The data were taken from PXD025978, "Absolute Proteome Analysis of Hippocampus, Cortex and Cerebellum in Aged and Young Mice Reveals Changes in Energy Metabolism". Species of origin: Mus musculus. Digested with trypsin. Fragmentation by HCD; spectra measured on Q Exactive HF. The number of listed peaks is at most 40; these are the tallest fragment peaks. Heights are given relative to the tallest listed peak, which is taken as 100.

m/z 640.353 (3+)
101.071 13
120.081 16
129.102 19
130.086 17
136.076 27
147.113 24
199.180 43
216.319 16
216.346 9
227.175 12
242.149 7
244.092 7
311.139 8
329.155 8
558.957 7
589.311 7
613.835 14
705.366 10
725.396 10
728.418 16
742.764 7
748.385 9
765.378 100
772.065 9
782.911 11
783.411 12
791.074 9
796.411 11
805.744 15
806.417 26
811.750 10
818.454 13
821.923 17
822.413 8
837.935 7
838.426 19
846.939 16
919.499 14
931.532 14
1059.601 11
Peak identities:
147.113  y1
705.366  y6
818.454  y7
931.532  y8
1059.601  y9
725.396  y12 2+
782.911  y13 2+
846.939  y14 2+
227.175  b2
129.102  y1-H2O
130.086  y1-NH3
837.935  y14-H2O 2+
838.426  y14-NH3 2+
199.180  a2
101.071  imm(Q)
136.076  imm(Y)
783.411  y13 2+ 13C
Call: ILQDYNLQILLREGCK
Confidence: very high
PTMs: none; Intensity explained: 44%; Bonds covered: 8 of 15; Residues the ladder does not order: Y5-L7, L11-C15